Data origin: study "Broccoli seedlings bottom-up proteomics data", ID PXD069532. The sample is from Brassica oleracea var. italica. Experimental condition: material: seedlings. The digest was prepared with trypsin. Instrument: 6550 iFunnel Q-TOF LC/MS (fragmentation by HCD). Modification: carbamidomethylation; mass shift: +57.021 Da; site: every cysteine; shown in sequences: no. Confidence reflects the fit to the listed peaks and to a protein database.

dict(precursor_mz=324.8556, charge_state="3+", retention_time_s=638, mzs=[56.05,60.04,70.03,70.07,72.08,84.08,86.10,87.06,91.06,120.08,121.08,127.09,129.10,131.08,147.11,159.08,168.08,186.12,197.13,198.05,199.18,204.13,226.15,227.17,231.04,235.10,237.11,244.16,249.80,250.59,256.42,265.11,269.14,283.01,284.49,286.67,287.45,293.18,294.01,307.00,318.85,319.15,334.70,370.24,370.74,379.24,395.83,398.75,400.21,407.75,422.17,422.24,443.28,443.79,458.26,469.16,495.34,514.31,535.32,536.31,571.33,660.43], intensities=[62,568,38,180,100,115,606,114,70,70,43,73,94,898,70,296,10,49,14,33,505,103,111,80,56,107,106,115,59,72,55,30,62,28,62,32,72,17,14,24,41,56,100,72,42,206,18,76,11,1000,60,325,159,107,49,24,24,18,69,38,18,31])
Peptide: SAGPFRIPK
Match probability: 0.98
Mods: none
Bonds covered: 5 of 8
Protein: Bifunctional inhibitor/plant lipid transfer protein/seed storage helical domain-containing protein (BOLC1T02563H, A0A3P6FQN1)
Position in protein: 38-46
Species: Brassica oleracea
Precursor neutral mass: 971.545 Da
Order not fixed by the main ion series: F5-I7, P8-K9
Fragment annotation: 244.16 = y2; 660.43 = y5; 379.24 = y6²⁺; 407.75 = y7²⁺; 443.28 = y8²⁺; 159.08 = b2; 129.10 = y1-H2O; 60.04 = a1; 131.08 = a2; 318.85 = precursor-H2O³⁺; 70.07 = immonium P; 84.08 = immonium K-NH3; 86.10 = immonium L/I